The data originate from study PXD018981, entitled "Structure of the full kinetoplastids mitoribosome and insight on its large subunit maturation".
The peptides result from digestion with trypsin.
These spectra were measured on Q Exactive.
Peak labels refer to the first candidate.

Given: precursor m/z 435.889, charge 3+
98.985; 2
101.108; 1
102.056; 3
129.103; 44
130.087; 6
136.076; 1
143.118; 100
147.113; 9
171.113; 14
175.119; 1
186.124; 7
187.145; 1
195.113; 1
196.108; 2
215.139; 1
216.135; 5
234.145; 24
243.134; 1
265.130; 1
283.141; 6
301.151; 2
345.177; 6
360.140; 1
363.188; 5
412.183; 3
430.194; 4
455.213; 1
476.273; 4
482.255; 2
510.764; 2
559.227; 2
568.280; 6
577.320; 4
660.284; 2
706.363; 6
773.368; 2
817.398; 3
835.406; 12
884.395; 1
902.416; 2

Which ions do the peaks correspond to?
Imm-K 101.108, Imm-E 102.056, y1-18 129.103, y1-17 130.087, a2 143.118, y1 147.113, b2 171.113, int GK 186.124, int TL-28 187.145, int TL 215.139, y2-18 216.135, y2 234.145, int LE 243.134, int DGK 301.151, y3-18 345.177, int EET 360.140, y3 363.188, int DGKE 430.194, y4 476.273, y8^2 482.255, y9^2 510.764, y10^2 568.280, y5 577.320, y6 706.363, y7-18 817.398, y7 835.406

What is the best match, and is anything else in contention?
* GLDGKEETLESK	99%

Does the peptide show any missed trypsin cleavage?
1 skipped, after K5.

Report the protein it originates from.
Dihydrolipoyl dehydrogenase (LtaPh_3235200, A0A640KRD1, Leishmania tarentolae), residues 136 to 147.